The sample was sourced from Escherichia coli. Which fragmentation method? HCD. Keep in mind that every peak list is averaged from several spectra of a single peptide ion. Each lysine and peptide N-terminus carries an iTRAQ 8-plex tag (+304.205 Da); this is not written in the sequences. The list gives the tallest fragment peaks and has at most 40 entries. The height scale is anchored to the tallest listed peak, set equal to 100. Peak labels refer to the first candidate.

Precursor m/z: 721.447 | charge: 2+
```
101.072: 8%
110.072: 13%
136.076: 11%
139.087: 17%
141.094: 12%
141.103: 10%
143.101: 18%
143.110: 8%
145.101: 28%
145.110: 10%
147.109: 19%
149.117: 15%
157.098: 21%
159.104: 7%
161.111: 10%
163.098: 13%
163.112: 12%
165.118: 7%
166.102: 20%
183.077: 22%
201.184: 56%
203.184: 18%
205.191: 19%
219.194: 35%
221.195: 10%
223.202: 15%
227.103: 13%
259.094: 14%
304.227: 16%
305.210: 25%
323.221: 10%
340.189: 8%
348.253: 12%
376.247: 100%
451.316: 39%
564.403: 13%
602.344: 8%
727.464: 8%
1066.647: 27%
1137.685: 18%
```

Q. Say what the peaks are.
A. 136.08 -> imm Y; 305.21 -> whole tag; 340.19 -> int PEL; 348.25 -> a1; 376.25 -> b1; 451.32 -> y1; 564.40 -> y2; 602.34 -> b3; 727.46 -> y3; 1066.65 -> y6

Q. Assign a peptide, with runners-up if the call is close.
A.
  APELYLK (confident, 99%)

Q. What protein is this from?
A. Lysine--tRNA ligase (lysS, P0A8N3), residues 239 to 245; the same sequence is also encoded elsewhere (other genes: 1).